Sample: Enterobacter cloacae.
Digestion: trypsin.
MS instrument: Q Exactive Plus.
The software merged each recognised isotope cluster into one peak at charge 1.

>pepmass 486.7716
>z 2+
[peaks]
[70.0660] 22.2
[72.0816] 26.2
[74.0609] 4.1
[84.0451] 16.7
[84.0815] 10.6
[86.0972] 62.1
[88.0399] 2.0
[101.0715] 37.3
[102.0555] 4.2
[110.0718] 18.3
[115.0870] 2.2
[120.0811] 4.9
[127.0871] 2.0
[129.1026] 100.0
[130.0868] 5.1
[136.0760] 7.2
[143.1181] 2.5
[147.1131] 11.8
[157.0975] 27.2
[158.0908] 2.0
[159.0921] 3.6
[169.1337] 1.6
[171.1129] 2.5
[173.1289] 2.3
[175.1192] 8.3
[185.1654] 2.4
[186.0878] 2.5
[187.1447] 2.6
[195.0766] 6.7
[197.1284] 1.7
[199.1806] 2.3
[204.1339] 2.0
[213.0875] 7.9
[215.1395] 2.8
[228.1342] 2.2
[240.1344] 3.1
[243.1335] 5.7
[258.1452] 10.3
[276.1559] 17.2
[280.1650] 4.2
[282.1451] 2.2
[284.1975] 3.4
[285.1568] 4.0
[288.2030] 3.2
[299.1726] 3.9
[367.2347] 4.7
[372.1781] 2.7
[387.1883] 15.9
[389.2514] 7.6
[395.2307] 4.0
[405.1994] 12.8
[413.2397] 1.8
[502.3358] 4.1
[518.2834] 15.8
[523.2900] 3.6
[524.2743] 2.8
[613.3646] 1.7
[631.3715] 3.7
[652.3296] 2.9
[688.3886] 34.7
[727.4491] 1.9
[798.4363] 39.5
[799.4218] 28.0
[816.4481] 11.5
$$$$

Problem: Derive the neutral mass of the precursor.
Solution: Taking the proton mass 1.00728 off the m/z and then multiplying by 2 gives 971.529 Da.

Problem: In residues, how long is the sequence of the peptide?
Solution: Residues: 9.

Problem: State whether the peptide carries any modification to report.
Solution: Modifications to report: none.

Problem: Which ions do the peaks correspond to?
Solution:
147.1131 → y1 +K
276.1559 → y2 +E
405.1994 → y3 +E
518.2834 → y4 +L
631.3715 → y5 +L
688.3886 → y6 +G
816.4481 → y7 +Q
157.0975 → b2 +GV
285.1568 → b3 +Q
130.0868 → y1-NH3
258.1452 → y2-H2O
387.1883 → y3-H2O
798.4363 → y7-H2O
799.4218 → y7-NH3
129.1026 → a2
143.1181 → int(GL-CO)
171.1129 → int(GL)
186.0878 → int(QG)
215.1395 → int(LE-CO)
228.1342 → int(VQ)
243.1335 → int(LE)
284.1975 → int(GLL)
299.1726 → int(QGL)
372.1781 → int(LEE)
413.2397 → int(GLLE)
72.0816 → Imm-V
84.0451 → Imm-E-H2O
84.0815 → Imm-K-NH3
86.0972 → Imm-L/I
101.0715 → Imm-Q
102.0555 → Imm-E

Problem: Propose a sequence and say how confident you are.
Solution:
1. GVQGLLEEK [very strong]

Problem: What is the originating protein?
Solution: 6-phosphogluconolactonase (pgl, A0ABD0BUN2), residues 306 to 314.

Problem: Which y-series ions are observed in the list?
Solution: y1, y2, y3, y4, y5, y6 and y7.

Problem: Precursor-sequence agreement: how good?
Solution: Taking 486.7717 as the calculated m/z, the error equals -0.1 ppm.